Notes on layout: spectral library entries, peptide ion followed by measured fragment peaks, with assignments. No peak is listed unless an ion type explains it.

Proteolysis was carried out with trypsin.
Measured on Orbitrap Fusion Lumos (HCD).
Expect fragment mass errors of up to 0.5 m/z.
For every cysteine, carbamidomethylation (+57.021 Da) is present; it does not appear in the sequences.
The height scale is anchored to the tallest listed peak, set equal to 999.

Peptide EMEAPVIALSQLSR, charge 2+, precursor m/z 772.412
157.1 76 y1-H2O
233.3 110 a2
243.1 133 b2-H2O
261.1 130 b2
433.2 77 a4
443.2 104 b4-H2O
542.5 79 y10++
590.4 183 y5
591.4 72 y5 13C
703.5 169 y6
704.6 74 y6 13C
774.5 284 y7
887.6 387 y8
888.7 184 y8 13C
986.6 172 y9
987.6 77 y9 13C
1083.7 999 y10
1084.7 627 y10 13C
1154.8 128 y11
1283.8 124 y12
P(correct): 0.99

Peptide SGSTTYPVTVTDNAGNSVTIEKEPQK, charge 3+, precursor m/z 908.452
372.3 342 y3
373.2 91 y3 13C
397.3 54 b8++
416.2 143 b5-H2O
483.3 82 y4-H2O
501.3 97 y4
629.4 100 y5
758.4 277 y6
759.4 84 y6 13C
866.1 175 y16++
871.6 67 y7
915.7 86 y17++
966.2 232 y18++
972.6 199 y8
973.6 107 y8 13C
1016.0 90 y19++
1064.3 999 y20++
1145.9 267 y21++
1158.6 58 y10
1272.7 51 y11
1329.7 184 y12
1330.8 132 y12 13C
1400.8 83 y13
1401.8 52 y13 13C
1514.9 101 y14
1515.9 63 y14 13C
1629.9 75 y15
1630.9 58 y15 13C
1730.9 149 y16
1731.9 130 y16 13C
P(correct): 0.99